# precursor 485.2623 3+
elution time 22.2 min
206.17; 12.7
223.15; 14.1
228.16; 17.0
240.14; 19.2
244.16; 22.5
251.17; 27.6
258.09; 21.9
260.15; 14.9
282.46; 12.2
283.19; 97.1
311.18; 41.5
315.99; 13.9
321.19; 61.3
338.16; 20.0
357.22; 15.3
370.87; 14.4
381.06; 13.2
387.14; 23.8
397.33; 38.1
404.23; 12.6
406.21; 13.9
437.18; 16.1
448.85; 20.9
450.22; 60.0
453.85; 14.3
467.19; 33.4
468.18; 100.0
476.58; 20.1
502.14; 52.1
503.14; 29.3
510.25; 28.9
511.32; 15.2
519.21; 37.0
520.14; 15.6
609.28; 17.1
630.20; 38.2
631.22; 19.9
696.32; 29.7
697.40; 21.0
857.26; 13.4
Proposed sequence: RTEDQQSVIHIK (high, 99%)
Modifications: none | Precursor error: -2.3 ppm | Intensity explained: 29% | Bond coverage: 9 of 11 | Measured neutral mass: 1452.765 Da
Fragment annotation: b2-H2O (240.14), b2 (258.09), y2 (260.15), b3 (387.14), y3 (397.33), y8 2+ (476.58), b4 (502.14), y4 (510.25), y5 (609.28), b5 (630.20), b5 M+1 (631.22), y6 (696.32)

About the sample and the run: The material is from Bacillus subtilis subsp. subtilis NCIB 3610 = ATCC 6051 = DSM 10. Sample details: strain: NCIB 3610; material: pellicle biofilm cells; time: 32 h. The protease here was trypsin. Fragmented by HCD. Fragments were measured at unit resolution, so match them within 0.5 m/z.